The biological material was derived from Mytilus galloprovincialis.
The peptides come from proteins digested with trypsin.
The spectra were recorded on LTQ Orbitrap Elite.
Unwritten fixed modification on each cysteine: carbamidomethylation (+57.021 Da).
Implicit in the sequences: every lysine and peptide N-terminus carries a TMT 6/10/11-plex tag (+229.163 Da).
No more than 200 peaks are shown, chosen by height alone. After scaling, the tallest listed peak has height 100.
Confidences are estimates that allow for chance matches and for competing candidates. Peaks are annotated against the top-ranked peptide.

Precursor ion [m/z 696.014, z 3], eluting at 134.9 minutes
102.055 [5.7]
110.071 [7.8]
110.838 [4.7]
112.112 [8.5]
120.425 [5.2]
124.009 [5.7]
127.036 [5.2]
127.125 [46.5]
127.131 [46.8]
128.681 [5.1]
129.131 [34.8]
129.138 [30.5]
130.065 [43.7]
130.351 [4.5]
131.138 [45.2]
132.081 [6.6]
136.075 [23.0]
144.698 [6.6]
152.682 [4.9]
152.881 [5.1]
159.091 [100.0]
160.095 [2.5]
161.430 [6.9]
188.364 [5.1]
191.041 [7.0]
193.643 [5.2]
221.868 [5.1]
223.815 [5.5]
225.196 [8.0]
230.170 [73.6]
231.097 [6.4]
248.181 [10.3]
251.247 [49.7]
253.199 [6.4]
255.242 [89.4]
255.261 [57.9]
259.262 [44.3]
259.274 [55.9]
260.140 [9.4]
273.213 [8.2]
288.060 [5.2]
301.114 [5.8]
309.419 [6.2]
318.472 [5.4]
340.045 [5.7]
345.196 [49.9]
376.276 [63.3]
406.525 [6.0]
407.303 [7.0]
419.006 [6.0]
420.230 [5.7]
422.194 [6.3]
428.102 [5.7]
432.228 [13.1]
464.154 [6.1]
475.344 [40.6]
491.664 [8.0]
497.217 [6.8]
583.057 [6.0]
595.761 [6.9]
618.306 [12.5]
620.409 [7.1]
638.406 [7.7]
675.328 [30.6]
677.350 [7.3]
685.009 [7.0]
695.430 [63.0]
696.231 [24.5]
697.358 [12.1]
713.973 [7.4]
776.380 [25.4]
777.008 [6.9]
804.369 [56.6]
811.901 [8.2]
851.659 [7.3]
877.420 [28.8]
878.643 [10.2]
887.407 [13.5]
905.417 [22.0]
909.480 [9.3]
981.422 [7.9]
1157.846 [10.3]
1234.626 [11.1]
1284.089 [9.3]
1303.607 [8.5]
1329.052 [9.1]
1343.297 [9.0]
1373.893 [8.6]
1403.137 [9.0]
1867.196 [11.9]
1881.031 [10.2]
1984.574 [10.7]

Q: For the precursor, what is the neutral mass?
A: Taking the proton mass 1.00728 off the m/z and then multiplying by 3 gives 2085.020 Da.

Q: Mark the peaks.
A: 376.28 -> y1; 475.34 -> y2; 638.41 -> y3; 345.20 -> b1; 432.23 -> b2; 618.31 -> b3; 675.33 -> b4; 804.37 -> b5; 905.42 -> b6; 887.41 -> b6-H2O; 776.38 -> a5; 877.42 -> a6; 301.11 -> internal GDQ; 102.06 -> immonium E; 136.08 -> immonium Y; 159.09 -> immonium W; 230.17 -> tag ion; 127.13 -> tag reporter; 127.13 -> tag reporter; 129.13 -> tag reporter; 129.14 -> tag reporter; 131.14 -> tag reporter; 160.10 -> immonium W 13C

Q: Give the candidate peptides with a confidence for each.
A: N(+0.98)SWGETWGDQGYVK
Posterior probability: 0.99

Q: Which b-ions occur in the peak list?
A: b1, b2, b3, b4, b5 and b6.

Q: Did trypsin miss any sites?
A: No missed cleavages.

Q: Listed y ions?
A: y1, y2 and y3.

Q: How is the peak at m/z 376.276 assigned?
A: The signal at m/z 376.276 is annotated y1: the last residue (K), charge 1+.